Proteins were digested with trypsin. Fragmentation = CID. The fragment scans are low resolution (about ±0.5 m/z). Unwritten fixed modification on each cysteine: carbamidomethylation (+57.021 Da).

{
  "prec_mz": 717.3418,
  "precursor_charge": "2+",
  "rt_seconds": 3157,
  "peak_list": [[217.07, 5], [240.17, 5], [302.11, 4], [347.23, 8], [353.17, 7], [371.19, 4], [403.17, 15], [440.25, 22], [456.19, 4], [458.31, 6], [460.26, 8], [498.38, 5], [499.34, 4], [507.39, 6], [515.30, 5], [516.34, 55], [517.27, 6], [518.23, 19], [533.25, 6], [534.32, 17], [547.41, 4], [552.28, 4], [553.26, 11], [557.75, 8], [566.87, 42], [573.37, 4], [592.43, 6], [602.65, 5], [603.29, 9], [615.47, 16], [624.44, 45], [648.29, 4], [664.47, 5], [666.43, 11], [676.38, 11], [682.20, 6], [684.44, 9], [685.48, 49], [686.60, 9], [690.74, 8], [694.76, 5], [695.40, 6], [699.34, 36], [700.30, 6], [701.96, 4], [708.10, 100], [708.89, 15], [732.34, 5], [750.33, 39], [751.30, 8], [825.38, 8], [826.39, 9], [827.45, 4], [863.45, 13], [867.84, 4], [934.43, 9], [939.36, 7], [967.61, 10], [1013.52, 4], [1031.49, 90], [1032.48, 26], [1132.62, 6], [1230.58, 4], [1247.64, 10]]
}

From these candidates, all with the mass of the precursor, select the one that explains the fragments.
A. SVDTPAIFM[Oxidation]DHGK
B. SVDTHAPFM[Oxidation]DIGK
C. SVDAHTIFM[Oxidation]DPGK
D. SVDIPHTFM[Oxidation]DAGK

It's A: SVDTPAIFM[Oxidation]DHGK. Matches (b and y ions) = 16 for A, 11 for B, 7 for C and 9 for D.

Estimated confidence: 99%
Explained peaks: 302.11 b3; 403.17 b4; 456.19 y4; 516.34 y9++; 553.26 b6-H2O; 566.87 y10++; 603.29 y5; 615.47 y11-H2O++; 624.44 y11++; 666.43 b7-H2O; 684.44 b7; 708.10 prec-H2O++; 732.34 y6-H2O; 750.33 y6; 751.30 y6 iso1; 863.45 y7; 934.43 y8; 1013.52 y9-H2O; 1031.49 y9; 1032.48 y9 iso1; 1132.62 y10; 1247.64 y11